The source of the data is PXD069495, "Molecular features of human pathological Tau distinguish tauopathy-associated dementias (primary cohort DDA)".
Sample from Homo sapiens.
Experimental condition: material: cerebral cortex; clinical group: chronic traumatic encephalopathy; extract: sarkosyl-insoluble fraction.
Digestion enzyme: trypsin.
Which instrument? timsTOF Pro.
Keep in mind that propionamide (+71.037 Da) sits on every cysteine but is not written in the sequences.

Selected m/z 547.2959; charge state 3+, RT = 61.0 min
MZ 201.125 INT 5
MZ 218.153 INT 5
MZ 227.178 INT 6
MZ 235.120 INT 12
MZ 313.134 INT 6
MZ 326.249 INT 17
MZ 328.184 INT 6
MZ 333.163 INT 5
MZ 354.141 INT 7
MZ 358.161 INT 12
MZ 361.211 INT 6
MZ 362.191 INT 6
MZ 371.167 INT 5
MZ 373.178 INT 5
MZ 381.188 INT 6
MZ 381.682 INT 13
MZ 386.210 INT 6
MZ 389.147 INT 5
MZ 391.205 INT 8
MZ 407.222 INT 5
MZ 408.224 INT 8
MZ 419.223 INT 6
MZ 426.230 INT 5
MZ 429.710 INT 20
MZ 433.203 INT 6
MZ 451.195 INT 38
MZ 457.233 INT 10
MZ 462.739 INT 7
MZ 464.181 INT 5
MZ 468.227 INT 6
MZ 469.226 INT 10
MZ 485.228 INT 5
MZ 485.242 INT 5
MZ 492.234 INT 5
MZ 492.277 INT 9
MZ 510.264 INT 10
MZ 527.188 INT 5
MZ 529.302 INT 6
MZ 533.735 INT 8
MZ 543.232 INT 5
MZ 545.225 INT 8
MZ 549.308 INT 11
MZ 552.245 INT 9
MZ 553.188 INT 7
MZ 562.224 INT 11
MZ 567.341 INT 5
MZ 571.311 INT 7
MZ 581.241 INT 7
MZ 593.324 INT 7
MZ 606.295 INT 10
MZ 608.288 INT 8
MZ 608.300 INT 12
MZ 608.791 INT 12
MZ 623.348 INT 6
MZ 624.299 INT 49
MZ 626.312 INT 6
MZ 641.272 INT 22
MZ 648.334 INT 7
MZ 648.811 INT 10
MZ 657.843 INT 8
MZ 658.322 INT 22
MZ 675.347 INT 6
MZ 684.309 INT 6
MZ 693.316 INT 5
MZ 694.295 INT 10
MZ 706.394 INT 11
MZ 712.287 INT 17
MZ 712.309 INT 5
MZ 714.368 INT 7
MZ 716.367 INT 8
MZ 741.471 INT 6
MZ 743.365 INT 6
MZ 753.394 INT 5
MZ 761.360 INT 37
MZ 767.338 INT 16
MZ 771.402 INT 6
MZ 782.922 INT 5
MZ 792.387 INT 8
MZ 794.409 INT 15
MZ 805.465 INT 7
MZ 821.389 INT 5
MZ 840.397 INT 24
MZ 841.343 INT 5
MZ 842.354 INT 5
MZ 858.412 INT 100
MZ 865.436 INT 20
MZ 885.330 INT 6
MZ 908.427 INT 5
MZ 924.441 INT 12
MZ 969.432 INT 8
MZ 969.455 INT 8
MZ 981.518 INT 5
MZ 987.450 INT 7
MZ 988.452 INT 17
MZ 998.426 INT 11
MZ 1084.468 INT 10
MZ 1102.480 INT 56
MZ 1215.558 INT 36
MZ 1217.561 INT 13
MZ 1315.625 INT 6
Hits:
- VLLVIDEPHTDW(kyn)AK (high)
Modified residues: oxidation to kynurenine on W12
Calculated mass: 1638.8617 Da
Matched intensity: 48%
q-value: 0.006
Protein: Synapsin-1 (SYN1, P17600)
Organism: Homo sapiens
Neutral mass: 1638.866 Da
Matched peaks:
  218.153 y2
  408.224 y3
  624.299 y5
  761.360 y6
  381.188 y6++
  858.412 y7
  429.710 y7++
  987.450 y8
  1102.480 y9
  1215.558 y10
  608.288 y10++
  714.368 y12++
  326.249 b3
  201.125 y2-NH3
  391.205 y3-NH3
  606.295 y5-H2O
  840.397 y7-H2O
  969.432 y8-H2O
  485.228 y8-H2O++
  1084.468 y9-H2O
  543.232 y9-NH3++
  648.811 y11-H2O++
  354.141 int. HTD
  358.161 int. IDE
  451.195 int. PHTD
  457.233 int. VIDE
  641.272 int. PHTDW(kyn)
  712.309 int. PHTDW(kyn)A